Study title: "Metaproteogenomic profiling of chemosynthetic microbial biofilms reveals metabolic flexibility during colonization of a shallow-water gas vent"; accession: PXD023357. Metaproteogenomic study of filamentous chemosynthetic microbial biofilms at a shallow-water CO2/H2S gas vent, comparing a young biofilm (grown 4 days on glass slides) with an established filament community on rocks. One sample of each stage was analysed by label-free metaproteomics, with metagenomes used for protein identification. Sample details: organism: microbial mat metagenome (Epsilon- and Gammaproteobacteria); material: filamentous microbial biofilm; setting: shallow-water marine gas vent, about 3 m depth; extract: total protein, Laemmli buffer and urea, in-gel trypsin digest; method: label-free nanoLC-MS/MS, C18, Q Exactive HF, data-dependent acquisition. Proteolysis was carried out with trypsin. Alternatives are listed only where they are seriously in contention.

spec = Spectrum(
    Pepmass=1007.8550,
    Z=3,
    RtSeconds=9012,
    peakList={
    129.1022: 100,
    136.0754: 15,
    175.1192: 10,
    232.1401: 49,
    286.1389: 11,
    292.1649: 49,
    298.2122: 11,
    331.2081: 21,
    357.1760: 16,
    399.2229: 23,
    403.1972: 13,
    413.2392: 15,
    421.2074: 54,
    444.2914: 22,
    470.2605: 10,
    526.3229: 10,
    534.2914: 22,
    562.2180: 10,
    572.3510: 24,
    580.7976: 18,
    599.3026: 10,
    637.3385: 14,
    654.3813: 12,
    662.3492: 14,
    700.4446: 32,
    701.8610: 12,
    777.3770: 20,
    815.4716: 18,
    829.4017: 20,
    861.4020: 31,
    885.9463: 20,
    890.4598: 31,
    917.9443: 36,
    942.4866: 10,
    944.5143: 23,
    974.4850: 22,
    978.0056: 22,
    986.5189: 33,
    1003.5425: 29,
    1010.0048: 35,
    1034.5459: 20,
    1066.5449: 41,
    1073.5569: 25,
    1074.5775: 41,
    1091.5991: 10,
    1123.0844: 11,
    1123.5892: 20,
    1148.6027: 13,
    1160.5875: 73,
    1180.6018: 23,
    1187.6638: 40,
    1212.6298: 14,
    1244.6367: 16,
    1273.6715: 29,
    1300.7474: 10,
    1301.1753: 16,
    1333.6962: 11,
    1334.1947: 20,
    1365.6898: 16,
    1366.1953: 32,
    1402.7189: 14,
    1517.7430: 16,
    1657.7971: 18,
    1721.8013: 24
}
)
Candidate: no reliable match